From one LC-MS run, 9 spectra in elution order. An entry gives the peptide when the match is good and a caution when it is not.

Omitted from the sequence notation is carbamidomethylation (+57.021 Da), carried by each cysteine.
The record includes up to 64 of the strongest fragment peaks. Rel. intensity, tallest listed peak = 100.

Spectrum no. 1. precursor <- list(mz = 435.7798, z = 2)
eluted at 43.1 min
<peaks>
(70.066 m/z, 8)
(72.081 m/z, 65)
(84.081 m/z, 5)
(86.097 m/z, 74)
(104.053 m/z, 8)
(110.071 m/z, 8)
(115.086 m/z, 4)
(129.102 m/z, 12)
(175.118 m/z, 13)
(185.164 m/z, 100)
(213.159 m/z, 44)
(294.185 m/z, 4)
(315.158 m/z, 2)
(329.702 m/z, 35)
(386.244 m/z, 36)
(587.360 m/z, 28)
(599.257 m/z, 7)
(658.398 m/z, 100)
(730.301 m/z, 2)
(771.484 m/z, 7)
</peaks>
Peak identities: 185.16: a(2); 658.40: y(6); 86.10: Imm-L/I; 72.08: Imm-V; 213.16: b(2); 386.24: y(7)²⁺; 329.70: y(6)²⁺; 587.36: y(5); 175.12: y(1); 771.48: y(7); 84.08: Imm-K-NH3; 294.19: y(5)²⁺
Peptide matches:
- VLAGLNKR [75%]
- something unlisted [25%]

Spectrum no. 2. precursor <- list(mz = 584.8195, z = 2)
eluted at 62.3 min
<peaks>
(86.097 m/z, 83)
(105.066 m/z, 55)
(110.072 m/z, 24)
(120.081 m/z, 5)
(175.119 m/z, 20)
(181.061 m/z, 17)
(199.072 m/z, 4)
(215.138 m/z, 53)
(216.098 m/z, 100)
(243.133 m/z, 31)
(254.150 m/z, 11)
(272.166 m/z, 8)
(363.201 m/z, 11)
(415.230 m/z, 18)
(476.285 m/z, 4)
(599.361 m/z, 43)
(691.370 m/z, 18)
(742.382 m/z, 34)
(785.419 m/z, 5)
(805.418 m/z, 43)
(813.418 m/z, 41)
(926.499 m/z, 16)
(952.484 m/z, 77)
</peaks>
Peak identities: 86.10: Imm-L/I; 215.14: a(2); 813.42: y(9); 742.38: y(8); 243.13: b(2); 415.23: y(4); 926.50: y(10); 254.15: int(VGP)
Peptide matches:
- EIIAGNGVGPNK [90%]
Mass error: -0.3 ppm; Cleavages seen: 4 of 11; Protein's organism: Pseudomonas putida; Order not fixed by the main ion series: E1-I2, G5-V8, G9-K12
Probably mixed in: SQFNSQITSR, 2+, precursor 584.29. Ions: 175.12: y(1); 216.10: b(2); 363.20: y(3); 691.37: y(6); 805.42: y(7); 952.48: y(8)

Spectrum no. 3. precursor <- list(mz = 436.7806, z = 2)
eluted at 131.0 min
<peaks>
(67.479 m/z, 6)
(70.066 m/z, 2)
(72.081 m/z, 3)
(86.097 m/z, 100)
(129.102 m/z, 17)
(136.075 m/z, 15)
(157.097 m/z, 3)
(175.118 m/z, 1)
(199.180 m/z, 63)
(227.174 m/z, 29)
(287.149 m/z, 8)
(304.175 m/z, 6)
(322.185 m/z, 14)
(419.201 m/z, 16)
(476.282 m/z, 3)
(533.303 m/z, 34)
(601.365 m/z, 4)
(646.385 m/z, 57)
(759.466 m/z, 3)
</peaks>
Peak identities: 86.10: Imm-L/I; 199.18: a(2); 646.39: y(6); 533.30: y(5); 227.17: b(2); 759.47: y(7); 476.28: y(4); 175.12: y(1)
Peptide matches:
- LLLGSLTR [95%]
Mass error: -2.8 ppm; Cleavages seen: 5 of 7; Protein's organism: Pseudomonas putida; Order not fixed by the main ion series: S5-T7

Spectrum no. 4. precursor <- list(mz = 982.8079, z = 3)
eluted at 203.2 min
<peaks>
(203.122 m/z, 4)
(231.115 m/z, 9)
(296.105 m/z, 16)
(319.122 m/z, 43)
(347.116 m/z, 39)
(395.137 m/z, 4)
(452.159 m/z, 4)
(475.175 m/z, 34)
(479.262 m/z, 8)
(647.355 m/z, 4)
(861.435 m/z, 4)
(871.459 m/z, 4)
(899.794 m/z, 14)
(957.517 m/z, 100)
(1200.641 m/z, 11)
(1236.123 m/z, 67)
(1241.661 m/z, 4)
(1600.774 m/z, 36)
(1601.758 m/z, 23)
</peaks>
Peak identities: no assignments
Peptide matches: not identified

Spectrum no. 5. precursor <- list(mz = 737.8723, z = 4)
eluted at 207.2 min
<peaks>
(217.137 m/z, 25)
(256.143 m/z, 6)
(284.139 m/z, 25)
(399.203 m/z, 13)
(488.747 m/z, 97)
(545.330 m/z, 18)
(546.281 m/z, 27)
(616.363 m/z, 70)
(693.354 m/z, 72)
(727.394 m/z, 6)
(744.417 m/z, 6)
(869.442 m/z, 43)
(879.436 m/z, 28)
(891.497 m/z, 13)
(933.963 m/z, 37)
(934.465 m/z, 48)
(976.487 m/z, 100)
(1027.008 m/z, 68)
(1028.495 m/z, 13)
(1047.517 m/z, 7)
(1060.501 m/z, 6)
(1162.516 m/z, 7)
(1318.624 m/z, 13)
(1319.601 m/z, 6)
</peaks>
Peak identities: no assignments
Peptide matches: no reliable match

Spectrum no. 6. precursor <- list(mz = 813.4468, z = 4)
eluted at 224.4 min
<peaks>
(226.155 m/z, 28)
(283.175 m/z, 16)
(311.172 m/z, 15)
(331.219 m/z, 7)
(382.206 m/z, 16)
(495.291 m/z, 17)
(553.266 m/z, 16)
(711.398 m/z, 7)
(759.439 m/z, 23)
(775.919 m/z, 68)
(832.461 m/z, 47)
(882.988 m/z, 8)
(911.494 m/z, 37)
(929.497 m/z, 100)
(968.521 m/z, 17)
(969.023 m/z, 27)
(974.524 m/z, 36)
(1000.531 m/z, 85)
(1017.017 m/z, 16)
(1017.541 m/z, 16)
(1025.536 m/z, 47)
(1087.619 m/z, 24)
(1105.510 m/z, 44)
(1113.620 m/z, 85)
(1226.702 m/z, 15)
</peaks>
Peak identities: 775.92: y(13)²⁺; 832.46: y(14)²⁺; 1025.54: y(18)²⁺; 911.49: y(16)²⁺; 974.52: b(10); 226.16: int(PK); 969.02: y(17)²⁺ iso1; 1087.62: b(11); 968.52: y(17)²⁺; 1017.02: y(18)-NH3²⁺; 311.17: b(4)-H2O; 882.99: y(15)²⁺; 331.22: y(2); 711.40: y(12)²⁺
Peptide matches:
- AGTVPKPPPELLNNGTIEVVAPFVYSLDRR via the M+1 peak [90%]
Cleavages seen: 10 of 29; Order not fixed by the main ion series: A1-E10, V19-D28

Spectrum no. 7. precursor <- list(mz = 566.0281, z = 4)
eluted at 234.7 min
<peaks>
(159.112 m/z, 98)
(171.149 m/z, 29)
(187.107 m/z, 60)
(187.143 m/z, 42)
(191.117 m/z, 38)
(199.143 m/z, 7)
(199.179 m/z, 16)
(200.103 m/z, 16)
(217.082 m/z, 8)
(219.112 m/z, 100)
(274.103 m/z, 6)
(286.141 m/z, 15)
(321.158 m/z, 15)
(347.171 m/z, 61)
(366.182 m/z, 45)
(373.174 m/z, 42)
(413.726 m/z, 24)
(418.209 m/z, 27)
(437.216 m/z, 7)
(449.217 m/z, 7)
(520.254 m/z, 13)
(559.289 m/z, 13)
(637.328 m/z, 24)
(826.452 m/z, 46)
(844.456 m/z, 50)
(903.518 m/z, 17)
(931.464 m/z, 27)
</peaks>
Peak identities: no assignments
Peptide matches: not identified

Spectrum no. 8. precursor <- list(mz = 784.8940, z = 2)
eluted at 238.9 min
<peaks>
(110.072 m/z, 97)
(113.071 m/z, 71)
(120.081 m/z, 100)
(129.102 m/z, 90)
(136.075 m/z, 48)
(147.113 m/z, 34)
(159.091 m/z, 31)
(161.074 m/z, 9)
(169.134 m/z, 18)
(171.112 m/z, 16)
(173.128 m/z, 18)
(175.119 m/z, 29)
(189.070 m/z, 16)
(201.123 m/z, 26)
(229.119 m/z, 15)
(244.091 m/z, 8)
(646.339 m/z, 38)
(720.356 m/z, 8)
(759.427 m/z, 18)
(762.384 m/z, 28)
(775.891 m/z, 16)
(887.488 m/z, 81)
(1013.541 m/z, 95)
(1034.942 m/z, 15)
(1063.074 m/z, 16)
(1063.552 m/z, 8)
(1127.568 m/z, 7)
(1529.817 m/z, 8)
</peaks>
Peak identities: no assignments
Peptide matches: no peptide assigned

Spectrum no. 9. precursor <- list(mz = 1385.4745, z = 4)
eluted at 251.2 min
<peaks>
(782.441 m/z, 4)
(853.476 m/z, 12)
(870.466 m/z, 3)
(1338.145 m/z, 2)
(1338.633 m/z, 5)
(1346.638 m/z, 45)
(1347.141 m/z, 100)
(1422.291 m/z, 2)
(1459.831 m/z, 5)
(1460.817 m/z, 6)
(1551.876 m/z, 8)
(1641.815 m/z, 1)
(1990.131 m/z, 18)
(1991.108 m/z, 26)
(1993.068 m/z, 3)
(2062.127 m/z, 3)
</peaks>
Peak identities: no assignments
Peptide matches: not identified

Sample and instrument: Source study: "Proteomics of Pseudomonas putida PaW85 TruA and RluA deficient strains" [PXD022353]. Taxon: Pseudomonas putida KT2440. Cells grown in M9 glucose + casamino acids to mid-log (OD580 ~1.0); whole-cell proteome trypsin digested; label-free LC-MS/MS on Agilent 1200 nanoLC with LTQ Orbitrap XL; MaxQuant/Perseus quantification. Digestion enzyme: trypsin. The mass spectrometer used for acquisition was LTQ Orbitrap XL.